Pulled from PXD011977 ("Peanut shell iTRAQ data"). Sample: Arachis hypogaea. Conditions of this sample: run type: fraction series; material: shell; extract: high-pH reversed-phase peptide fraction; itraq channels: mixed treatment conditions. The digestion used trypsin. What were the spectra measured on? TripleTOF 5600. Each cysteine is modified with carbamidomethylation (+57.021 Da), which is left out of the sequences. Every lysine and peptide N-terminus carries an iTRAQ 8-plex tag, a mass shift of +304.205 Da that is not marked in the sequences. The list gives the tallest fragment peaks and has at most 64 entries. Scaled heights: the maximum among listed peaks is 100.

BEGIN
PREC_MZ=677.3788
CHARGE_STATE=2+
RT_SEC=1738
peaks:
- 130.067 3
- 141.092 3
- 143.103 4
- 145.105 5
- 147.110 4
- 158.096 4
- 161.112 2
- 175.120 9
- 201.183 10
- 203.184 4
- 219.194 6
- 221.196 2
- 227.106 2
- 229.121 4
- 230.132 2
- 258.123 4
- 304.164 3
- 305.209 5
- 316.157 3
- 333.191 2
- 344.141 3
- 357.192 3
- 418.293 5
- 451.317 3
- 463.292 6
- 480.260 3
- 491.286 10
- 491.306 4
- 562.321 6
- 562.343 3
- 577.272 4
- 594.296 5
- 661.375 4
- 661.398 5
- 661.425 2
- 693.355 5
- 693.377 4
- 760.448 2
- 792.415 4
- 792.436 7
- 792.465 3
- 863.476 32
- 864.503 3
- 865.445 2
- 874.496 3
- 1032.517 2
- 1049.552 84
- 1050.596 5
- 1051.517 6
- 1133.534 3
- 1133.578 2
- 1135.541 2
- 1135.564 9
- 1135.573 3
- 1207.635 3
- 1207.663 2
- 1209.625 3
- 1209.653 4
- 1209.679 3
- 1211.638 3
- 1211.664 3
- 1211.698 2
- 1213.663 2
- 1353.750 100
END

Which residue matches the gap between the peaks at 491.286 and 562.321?
The two peaks differ by 71.035; this matches alanine (A), residue mass 71.037.

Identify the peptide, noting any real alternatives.
WAVVNFSAR 99%

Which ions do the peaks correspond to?
158.096 = y1-NH3 | 175.120 = y1 | 316.157 = y3-NH3 | 333.191 = y3 | 463.292 = a1 | 480.260 = y4 | 491.286 = b1 | 562.321 = b2 | 577.272 = y5-NH3 | 594.296 = y5 | 661.398 = b3 | 693.377 = y6 | 792.436 = y7 | 863.476 = y8 | 874.496 = b5

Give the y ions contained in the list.
y1, y3, y4, y5, y6, y7 and y8.

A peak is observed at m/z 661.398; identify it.
Peak at m/z 661.398, assigned b3: the first 3 residues (WAV), charge 1+.

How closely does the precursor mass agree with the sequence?
The calculated m/z comes out at 677.3827, for an error of -5.7 ppm.

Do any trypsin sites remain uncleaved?
The peptide contains none.